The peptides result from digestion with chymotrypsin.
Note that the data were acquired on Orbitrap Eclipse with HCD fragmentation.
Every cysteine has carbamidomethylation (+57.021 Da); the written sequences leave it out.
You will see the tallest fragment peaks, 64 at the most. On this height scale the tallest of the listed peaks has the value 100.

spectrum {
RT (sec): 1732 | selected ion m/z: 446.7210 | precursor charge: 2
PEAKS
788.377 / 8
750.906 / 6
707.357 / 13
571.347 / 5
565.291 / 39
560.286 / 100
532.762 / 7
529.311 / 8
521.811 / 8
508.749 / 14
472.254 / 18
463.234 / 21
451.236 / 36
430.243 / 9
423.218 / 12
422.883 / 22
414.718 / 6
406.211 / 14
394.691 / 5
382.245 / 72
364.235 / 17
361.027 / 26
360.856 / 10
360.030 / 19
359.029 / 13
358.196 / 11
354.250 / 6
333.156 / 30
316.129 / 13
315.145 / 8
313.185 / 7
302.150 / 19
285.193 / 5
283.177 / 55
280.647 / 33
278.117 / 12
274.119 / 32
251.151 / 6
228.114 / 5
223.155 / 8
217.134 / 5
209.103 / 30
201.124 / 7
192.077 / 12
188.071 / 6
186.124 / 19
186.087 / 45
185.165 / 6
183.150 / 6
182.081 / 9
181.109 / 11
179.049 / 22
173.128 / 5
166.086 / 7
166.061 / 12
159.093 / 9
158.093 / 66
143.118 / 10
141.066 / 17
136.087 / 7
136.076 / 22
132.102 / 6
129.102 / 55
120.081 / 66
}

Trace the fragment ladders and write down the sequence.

The precursor sits at m/z 446.7210 with charge 2+, so the neutral mass is 891.427 Da.

Beginning at water plus a proton (19.018), read the y ions from the C-terminus:
y1 179.049: +160.031 = C(+57.02)
y2 278.117: +99.068 = V
y3 406.211: +128.094 = K
y4 463.234: +57.023 = G
y5 560.286: +97.052 = P
y6 707.357: +147.071 = F
The gap from the last y ion to the whole peptide (MH+) is 185.08, which corresponds to a gap that could be A + N, or G + Q

Reading the b ions from the N-terminus, with a proton (1.007) as the start:
b2 186.087: +185.080 = a gap that could be A + N, or G + Q
b3 333.156: +147.069 = F

What the steps support is <gap 185.080>FPGKVC; they leave the rest open.

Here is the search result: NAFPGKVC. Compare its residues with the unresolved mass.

NA weighs 185.080, for the gap of 185.080.
The peptide's calculated mass is 891.427 Da.

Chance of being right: 99%
Explained peaks: Imm-F = 120.081 | a(2) = 158.093 | y(1) = 179.049 | b(2) = 186.087 | y(2) = 278.117 | y(5)²⁺ = 280.647 | PGK internal = 283.177 | GKV internal = 285.193 | FPG internal = 302.150 | b(3)-H2O = 315.145 | b(3)-NH3 = 316.129 | b(3) = 333.156 | PGKV internal = 382.245 | y(3) = 406.211 | FPGK internal = 430.243 | y(4) = 463.234 | y(5) = 560.286 | y(6) = 707.357